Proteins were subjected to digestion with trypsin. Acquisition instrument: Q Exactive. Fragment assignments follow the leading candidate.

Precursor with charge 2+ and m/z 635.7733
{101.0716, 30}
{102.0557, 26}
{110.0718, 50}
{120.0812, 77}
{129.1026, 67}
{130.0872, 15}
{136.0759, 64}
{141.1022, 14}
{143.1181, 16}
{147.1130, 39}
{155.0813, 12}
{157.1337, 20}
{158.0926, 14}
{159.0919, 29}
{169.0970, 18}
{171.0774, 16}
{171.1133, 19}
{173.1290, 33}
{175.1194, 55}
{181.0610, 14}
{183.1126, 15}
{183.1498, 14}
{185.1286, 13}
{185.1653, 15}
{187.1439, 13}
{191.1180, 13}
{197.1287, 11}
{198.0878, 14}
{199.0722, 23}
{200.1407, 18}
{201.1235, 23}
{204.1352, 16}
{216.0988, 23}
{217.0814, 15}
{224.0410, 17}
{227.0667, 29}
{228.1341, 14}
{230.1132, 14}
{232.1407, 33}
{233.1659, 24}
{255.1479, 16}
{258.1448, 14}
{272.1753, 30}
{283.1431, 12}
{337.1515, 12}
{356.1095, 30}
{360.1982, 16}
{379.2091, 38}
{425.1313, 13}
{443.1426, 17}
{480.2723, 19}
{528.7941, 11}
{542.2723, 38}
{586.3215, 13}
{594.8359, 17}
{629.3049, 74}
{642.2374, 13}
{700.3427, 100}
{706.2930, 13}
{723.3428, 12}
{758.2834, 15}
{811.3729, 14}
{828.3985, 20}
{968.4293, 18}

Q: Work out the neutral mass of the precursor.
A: In daltons, 1269.532, from (m/z − 1.00728) × 2.

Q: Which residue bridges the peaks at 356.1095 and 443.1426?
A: A difference of 87.0331 is observed; it matches serine (S), residue mass 87.0320.

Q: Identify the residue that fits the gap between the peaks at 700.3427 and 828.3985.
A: Between the peaks lies a gap of 128.0558, matching glutamine (Q), for which the residue mass is 128.0586.

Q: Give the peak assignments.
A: Q immonium (101.07), E immonium (102.06), F immonium (120.08), Y immonium (136.08), y1-NH3 (158.09), y1 (175.12), int. SQ-H2O (198.09), a2 (199.07), int. SQ (216.10), int. ES (217.08), b2 (227.07), y2 (232.14), b3 (356.11), y3 (379.21), b4-H2O (425.13), b4 (443.14), y4 (542.27), y5 (629.30), b6 (642.24), y6 (700.34), y7-NH3 (811.37), y7 (828.40)

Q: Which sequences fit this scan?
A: [Gln->pyro-Glu]-QDESQASYFGR
P(correct): 0.99

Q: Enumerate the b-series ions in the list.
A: b2, b3, b4 and b6.

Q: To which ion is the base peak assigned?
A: Peak at m/z 700.3427, assigned y6: the last 6 residues (ASYFGR), charge 1+.

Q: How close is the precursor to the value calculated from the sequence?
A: The computed m/z is 635.7704; the error is therefore +4.6 ppm.